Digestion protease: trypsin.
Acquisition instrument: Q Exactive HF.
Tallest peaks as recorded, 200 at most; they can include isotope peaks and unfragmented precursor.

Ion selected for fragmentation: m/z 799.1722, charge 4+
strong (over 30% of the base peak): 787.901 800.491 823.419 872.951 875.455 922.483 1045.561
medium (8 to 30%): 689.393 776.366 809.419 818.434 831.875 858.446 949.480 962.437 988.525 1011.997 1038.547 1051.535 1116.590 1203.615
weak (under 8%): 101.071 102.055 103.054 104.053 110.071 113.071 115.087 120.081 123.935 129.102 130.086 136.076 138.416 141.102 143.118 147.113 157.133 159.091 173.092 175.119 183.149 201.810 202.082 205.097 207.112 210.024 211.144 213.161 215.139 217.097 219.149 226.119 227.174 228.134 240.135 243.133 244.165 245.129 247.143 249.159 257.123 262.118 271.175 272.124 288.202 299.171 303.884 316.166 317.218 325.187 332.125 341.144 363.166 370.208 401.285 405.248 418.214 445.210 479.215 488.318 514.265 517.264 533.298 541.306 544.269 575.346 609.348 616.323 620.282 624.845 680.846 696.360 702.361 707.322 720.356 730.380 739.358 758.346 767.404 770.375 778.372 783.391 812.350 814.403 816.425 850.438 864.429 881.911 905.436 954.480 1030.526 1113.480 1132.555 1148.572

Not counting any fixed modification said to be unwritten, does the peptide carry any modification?
The answer is no.

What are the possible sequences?
1. KYIGAYTAALHGNVDAVVFSAGIGENSSIIR 0.99

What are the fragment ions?
175.12: y1+
288.20: y2+
401.29: y3+
488.32: y4+
575.35: y5+
689.39: y6+
818.43: y7+
875.46: y8+
988.53: y9+
1045.56: y10+
1116.59: y11+
1203.62: y12+
405.25: b3+
533.30: b5+
696.36: b6+
680.85: b13++
730.38: b14++
787.90: b15++
823.42: b16++
872.95: b17++
922.48: b18++
271.18: y2-NH3+
858.45: y8-NH3+
850.44: b8-H2O+
814.40: b16-H2O++
864.43: b17-NH3++
1030.53: b20-H2O++
173.09: int TA
202.08: int NS
219.15: int VF-CO
227.17: int II
228.13: int GIG
247.14: int VF
299.17: int AGIG
363.17: int FSAG
102.06: immonium E
110.07: immonium H
120.08: immonium F
136.08: immonium Y

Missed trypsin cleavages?
Yes, 1; the enzyme did not cut after K1.

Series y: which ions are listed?
y1, y2, y3, y4, y5, y6, y7, y8, y9, y10, y11 and y12.

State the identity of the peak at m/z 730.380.
What appears at m/z 730.380 is b14++, namely the first 14 residues (KYIGAYTAALHGNV), charge 2+.

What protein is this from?
Probable acetate kinase (PPAR00522_LOCUS19293, A0A7S0VF08, Polytomella parva), residues 320 to 350.